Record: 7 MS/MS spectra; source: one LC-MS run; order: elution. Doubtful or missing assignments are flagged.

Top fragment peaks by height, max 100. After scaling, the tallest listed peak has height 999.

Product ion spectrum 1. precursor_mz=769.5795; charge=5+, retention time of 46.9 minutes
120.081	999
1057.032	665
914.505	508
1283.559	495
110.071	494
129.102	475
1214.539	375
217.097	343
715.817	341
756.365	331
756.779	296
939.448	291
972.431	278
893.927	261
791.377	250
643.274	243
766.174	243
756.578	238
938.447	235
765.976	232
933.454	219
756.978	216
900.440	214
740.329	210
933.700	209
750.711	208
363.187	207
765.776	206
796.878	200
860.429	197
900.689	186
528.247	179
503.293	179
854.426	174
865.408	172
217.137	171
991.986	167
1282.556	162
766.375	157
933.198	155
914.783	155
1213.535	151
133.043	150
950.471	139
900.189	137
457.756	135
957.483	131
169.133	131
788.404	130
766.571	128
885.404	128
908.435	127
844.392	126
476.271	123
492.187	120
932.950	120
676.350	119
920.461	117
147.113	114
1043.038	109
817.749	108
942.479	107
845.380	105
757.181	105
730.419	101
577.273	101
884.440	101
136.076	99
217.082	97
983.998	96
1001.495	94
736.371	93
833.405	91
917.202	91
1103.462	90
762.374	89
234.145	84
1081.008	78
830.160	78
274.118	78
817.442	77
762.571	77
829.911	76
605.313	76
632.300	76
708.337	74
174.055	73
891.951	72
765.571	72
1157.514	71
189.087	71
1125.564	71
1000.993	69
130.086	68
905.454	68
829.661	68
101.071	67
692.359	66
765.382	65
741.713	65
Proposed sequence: IMAEREDEELLRPVTTTQHLSEYKSELDFM(ox)SK at M+2 (0.99)
Peak identities: 101.071 is imm. Q | 110.071 is imm. H | 120.081 is imm. F | 129.102 is y1-H2O | 130.086 is y1-NH3 | 136.076 is imm. Y | 147.113 is y1 | 217.137 is a2 | 234.145 is y2 | 528.247 is y4 | 577.273 is y14^3+ | 632.300 is y10^2+ | 643.274 is y5 | 692.359 is y6-CH4SO | 708.337 is y12-CH4SO^2+ | 740.329 is y12^2+ | 750.711 is b19^3+ | 756.365 is y6 | 765.571 is precursor-H2O^5+ | 765.776 is precursor-NH3^5+ | 765.976 is precursor-NH3^5+ isotope | 766.174 is precursor-NH3^5+ 2nd isotope | 766.375 is precursor-NH3^5+ 3rd isotope | 788.404 is b20^3+ | 796.878 is y13^2+ | 833.405 is y14-CH4SO^2+ | 845.380 is b7 | 860.429 is b22^3+ | 865.408 is y14^2+ | 885.404 is y7 | 891.951 is b15^2+ | 908.435 is y8-CH4SO | 914.783 is b23^3+ | 942.479 is b16^2+ | 957.483 is b24^3+ | 972.431 is y8 | 983.998 is b17-H2O^2+ | 1057.032 is b18^2+ | 1081.008 is y18^2+ | 1103.462 is b9 | 1125.564 is b19^2+

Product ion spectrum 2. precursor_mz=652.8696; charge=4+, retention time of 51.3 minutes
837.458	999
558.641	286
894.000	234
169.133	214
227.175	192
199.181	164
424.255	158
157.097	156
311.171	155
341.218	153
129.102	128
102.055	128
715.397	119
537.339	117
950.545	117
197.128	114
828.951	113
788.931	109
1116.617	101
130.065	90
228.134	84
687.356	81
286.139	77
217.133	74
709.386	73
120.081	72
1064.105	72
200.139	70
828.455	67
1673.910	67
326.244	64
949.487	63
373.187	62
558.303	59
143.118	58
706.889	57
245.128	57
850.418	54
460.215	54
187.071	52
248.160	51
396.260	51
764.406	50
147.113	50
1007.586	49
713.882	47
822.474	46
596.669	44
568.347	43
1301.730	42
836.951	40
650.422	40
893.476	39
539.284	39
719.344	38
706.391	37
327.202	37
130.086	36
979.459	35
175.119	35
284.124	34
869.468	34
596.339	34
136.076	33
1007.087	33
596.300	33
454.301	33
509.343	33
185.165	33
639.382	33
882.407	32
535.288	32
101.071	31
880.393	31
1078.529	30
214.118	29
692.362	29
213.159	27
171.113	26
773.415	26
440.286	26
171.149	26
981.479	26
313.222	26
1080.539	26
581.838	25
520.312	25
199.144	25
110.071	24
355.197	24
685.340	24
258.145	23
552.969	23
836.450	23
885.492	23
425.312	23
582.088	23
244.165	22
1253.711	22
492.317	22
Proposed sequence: VGEPVNLLIPFQGKPRPQVTW(kyn)TK (0.80); something unlisted (0.20)
Peak identities: 101.071 is imm. Q | 102.055 is imm. E | 120.081 is imm. F | 129.102 is a2 | 130.086 is y1-NH3 | 147.113 is y1 | 157.097 is b2 | 169.133 is internal-PV-CO | 187.071 is internal-GE | 197.128 is internal-PV | 199.181 is internal-LL-CO | 200.139 is internal-NL-CO | 214.118 is internal-VN | 217.133 is internal-PF-CO | 227.175 is internal-LL | 228.134 is internal-NL | 245.128 is internal-PF | 248.160 is y2 | 258.145 is a3 | 284.124 is internal-GEP | 286.139 is b3 | 311.171 is internal-PVN | 327.202 is internal-VNL | 341.218 is internal-NLL | 373.187 is internal-PFQ | 424.255 is internal-PVNL | 440.286 is internal-VNLL | 454.301 is internal-NLLI | 537.339 is internal-PVNLL | 539.284 is y4 | 558.303 is internal-PFQGK | 558.641 is y14^3+ | 596.300 is b6 | 596.339 is y15^3+ | 596.669 is y15^3+ isotope | 650.422 is internal-PVNLLI | 692.362 is b7-NH3 | 706.391 is y12-H2O^2+ | 706.889 is y12-NH3^2+ | 709.386 is b7 | 715.397 is y12^2+ | 788.931 is y13^2+ | 822.474 is b8 | 828.455 is y14-H2O^2+ | 828.951 is y14-NH3^2+ | 837.458 is y14^2+ | 885.492 is y15-NH3^2+ | 894.000 is y15^2+ | 950.545 is y16^2+ | 1007.087 is y17^2+ | 1007.586 is y17^2+ isotope | 1064.105 is y18^2+ | 1116.617 is y9 | 1301.730 is y11 | 1673.910 is y14

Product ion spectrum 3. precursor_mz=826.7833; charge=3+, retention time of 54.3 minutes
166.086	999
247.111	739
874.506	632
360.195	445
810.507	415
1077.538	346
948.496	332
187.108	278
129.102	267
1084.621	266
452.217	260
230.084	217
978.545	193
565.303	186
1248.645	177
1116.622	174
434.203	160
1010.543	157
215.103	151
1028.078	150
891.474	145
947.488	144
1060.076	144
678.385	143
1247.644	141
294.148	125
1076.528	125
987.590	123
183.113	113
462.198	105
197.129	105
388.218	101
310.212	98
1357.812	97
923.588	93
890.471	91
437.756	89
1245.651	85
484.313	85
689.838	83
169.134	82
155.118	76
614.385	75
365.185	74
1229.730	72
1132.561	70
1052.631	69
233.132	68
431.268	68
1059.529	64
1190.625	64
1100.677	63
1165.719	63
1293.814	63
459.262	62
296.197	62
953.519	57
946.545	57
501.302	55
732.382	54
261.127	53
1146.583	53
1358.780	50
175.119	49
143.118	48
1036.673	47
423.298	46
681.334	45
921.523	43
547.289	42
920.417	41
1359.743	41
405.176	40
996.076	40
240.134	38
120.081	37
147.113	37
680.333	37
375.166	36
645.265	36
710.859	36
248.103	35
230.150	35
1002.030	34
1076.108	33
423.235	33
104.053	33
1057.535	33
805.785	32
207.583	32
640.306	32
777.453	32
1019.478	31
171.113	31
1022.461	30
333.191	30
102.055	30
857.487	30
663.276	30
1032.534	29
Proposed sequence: VMLVNSM(diox)NTVKELLPVLISAM(ox)K (0.65); VM(diox)LVNSMNTVKELLPVLISAM(ox)K (0.20); something unlisted (0.15)
Localization is not certain.
Peak identities (top candidate): 102.055 is imm. E | 104.053 is imm. M | 129.102 is y1-H2O | 147.113 is y1 | 230.150 is y2-CH4SO | 294.148 is y2 | 310.212 is internal-LPV | 365.185 is y3 | 388.218 is y4-CH4SO | 423.298 is internal-LLPV | 434.203 is y4-H2O | 437.756 is y8^2+ | 452.217 is y4 | 484.313 is internal-KELL | 501.302 is y5-CH4SO | 547.289 is y5-H2O | 565.303 is y5 | 614.385 is y6-CH4SO | 678.385 is y6 | 689.838 is b12^2+ | 777.453 is y7 | 810.507 is y8-CH4SO | 857.487 is y8-NH3 | 874.506 is y8 | 923.588 is y9-CH4SO | 987.590 is y9 | 1022.461 is b9 | 1036.673 is y10-CH4SO | 1100.677 is y10 | 1165.719 is y11-CH4SO | 1293.814 is y12-CH4SO | 1357.812 is y12

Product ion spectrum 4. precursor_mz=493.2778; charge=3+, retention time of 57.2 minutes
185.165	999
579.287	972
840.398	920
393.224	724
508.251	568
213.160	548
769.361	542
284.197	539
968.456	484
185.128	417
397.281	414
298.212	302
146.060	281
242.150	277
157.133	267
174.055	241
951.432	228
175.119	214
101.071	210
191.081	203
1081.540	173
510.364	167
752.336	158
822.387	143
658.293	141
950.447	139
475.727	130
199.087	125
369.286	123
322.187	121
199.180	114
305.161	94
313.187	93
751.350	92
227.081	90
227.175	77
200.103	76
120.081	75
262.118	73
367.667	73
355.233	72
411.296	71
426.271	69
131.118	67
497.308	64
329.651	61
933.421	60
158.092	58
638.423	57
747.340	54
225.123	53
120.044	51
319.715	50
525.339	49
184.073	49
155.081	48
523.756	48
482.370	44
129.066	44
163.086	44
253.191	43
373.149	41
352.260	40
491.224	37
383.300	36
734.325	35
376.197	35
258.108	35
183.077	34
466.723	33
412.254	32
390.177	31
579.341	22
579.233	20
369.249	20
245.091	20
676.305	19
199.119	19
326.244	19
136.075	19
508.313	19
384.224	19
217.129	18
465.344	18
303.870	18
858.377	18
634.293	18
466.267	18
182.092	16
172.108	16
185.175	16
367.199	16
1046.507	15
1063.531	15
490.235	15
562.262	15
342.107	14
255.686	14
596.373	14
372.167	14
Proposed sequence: VLALIQAW(kyn)ADAFR (0.90)
Peak identities: 101.071 is imm. Q | 120.081 is imm. F | 157.133 is internal-LA-CO | 158.092 is y1-NH3 | 172.108 is internal-QA-CO | 175.119 is y1 | 185.128 is internal-LA | 185.165 is a2 | 199.180 is internal-LI-CO | 200.103 is internal-QA | 213.160 is b2 | 227.175 is internal-LI | 242.150 is internal-IQ | 258.108 is internal-ADA | 262.118 is internal-AW(kyn) | 284.197 is b3 | 298.212 is internal-LAL | 305.161 is y2-NH3 | 313.187 is internal-IQA | 322.187 is y2 | 355.233 is internal-LIQ | 369.286 is a4 | 376.197 is y3-NH3 | 390.177 is internal-QAW(kyn) | 393.224 is y3 | 397.281 is b4 | 411.296 is internal-LALI | 426.271 is internal-ALIQ | 475.727 is y8-H2O^2+ | 482.370 is a5 | 490.235 is y4-H2O | 491.224 is y4-NH3 | 508.251 is y4 | 510.364 is b5 | 562.262 is y5-NH3 | 579.287 is y5 | 638.423 is b6 | 751.350 is y6-H2O | 752.336 is y6-NH3 | 769.361 is y6 | 822.387 is y7-H2O | 840.398 is y7 | 950.447 is y8-H2O | 951.432 is y8-NH3 | 968.456 is y8 | 1063.531 is y9-H2O | 1081.540 is y9

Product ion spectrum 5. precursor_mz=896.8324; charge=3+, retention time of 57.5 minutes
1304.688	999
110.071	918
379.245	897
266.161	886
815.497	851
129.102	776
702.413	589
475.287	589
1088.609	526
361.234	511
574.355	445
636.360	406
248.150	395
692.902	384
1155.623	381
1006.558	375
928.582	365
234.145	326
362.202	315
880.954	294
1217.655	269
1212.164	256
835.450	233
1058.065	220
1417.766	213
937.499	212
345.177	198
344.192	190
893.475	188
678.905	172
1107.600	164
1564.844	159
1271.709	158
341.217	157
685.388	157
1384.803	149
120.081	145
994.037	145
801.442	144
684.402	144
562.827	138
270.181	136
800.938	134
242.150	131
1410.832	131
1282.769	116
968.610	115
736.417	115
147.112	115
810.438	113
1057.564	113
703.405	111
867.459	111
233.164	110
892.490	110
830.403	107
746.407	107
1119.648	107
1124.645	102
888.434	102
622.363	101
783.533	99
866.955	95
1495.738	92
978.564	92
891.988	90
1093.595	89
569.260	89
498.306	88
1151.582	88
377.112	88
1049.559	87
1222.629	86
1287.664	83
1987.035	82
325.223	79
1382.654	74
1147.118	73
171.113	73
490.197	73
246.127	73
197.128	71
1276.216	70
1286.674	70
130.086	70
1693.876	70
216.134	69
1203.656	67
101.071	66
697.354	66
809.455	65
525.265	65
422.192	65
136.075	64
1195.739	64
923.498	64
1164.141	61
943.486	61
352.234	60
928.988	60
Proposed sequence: unassigned

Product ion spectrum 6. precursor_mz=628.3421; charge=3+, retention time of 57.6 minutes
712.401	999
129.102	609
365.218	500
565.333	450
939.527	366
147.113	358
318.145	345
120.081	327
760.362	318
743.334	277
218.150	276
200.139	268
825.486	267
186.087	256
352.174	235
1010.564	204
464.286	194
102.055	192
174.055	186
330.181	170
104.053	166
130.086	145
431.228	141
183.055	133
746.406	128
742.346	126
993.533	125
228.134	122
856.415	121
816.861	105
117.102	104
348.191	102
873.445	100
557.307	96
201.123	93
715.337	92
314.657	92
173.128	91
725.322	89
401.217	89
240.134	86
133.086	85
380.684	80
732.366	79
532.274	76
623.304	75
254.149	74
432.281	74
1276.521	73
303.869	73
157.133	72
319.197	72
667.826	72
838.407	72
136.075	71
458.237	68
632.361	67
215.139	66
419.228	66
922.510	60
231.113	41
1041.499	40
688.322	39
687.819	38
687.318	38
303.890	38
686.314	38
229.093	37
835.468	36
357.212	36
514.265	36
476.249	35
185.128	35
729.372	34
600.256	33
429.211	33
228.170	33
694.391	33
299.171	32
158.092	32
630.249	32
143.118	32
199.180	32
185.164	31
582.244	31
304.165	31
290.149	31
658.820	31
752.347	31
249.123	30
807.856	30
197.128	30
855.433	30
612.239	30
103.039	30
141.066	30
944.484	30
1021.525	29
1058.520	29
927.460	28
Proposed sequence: VW(diox)ITNGGLANIFTVFAK (0.90)
Peak identities: 120.081 is imm. F | 129.102 is y1-H2O | 130.086 is y1-NH3 | 147.113 is y1 | 157.133 is internal-LA-CO | 158.092 is internal-AN-CO | 185.128 is internal-LA | 186.087 is internal-AN | 197.128 is internal-IT-H2O | 200.139 is y2-H2O | 201.123 is y2-NH3 | 215.139 is internal-IT | 218.150 is y2 | 228.134 is internal-NI | 229.093 is internal-NGG | 231.113 is internal-FT-H2O | 249.123 is internal-FT | 290.149 is a2 | 299.171 is internal-LAN | 318.145 is b2 | 348.191 is y3-NH3 | 365.218 is y3 | 419.228 is internal-TVFA | 431.228 is b3 | 464.286 is y4 | 476.249 is internal-NIFT | 514.265 is b4-H2O | 532.274 is b4 | 565.333 is y5 | 686.314 is b6-NH3 | 694.391 is y6-H2O | 712.401 is y6 | 732.366 is a7 | 742.346 is b7-H2O | 743.334 is b7-NH3 | 760.362 is b7 | 825.486 is y7 | 855.433 is b8-H2O | 856.415 is b8-NH3 | 873.445 is b8 | 922.510 is y8-NH3 | 927.460 is b9-NH3 | 939.527 is y8 | 944.484 is b9 | 993.533 is y9-NH3 | 1010.564 is y9 | 1041.499 is b10-NH3 | 1058.520 is b10

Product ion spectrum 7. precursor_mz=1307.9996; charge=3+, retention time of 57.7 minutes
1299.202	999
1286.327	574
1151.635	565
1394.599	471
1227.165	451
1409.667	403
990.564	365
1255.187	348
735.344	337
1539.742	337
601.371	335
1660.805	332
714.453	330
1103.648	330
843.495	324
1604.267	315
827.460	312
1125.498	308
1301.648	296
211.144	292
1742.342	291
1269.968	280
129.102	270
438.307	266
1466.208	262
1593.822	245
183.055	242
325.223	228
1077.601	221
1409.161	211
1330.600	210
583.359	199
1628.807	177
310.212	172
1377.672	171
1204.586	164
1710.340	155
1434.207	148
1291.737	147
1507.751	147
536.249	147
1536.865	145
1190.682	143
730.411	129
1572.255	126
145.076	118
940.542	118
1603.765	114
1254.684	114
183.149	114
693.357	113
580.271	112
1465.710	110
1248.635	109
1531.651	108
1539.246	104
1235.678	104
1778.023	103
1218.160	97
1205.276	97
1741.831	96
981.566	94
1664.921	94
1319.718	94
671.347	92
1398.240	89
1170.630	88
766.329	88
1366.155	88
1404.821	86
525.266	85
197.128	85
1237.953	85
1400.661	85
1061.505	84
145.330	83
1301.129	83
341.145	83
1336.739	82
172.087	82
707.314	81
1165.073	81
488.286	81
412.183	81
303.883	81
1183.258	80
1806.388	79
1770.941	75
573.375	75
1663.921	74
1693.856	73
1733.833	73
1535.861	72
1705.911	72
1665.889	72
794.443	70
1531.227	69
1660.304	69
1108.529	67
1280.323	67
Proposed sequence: IPVKYLEFISEC(cam)IIQVLQSKHPGDFGADAQGAM(ox)NK at M+2 (0.99)
Peak identities: 129.102 is y1-H2O | 183.149 is a2 | 211.144 is b2 | 310.212 is b3 | 325.223 is internal-PVK | 438.307 is b4 | 488.286 is internal-PVKY | 536.249 is y5 | 573.375 is a5 | 583.359 is b5-H2O | 601.371 is b5 | 671.347 is y7-CH4SO | 714.453 is b6 | 730.411 is internal-PVKYLE | 735.344 is y7 | 766.329 is y15^2+ | 843.495 is b7 | 990.564 is b8 | 1061.505 is y11-CH4SO | 1103.648 is b9 | 1125.498 is y11 | 1190.682 is b10 | 1254.684 is b21-H2O^2+ | 1255.187 is b21-NH3^2+ | 1301.129 is y24^2+ | 1301.648 is precursor-NH3^3+ | 1319.718 is b11 | 1330.600 is y14-CH4SO | 1394.599 is y14 | 1398.240 is b24^2+ | 1400.661 is y26-NH3^2+ | 1409.161 is y26^2+ | 1409.667 is y26^2+ isotope | 1465.710 is y27^2+ | 1466.208 is y27^2+ isotope | 1531.651 is y15 | 1539.246 is y28^2+ | 1539.742 is y28^2+ isotope | 1603.765 is y29^2+ | 1604.267 is y29^2+ isotope | 1660.304 is y30^2+ | 1660.805 is y30^2+ isotope | 1705.911 is b14 | 1741.831 is y31^2+ | 1742.342 is y31^2+ isotope

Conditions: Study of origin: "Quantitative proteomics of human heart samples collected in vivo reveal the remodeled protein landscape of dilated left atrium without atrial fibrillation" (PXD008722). The sample material stems from Homo sapiens. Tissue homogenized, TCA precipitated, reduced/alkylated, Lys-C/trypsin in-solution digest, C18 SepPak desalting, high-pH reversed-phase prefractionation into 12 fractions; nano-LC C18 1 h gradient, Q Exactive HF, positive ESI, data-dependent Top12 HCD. Experimental condition: material: right atrium biopsy; clinical group: mitral valve regurgitation; fraction: 7. Digested with trypsin. How were the ions fragmented? By HCD.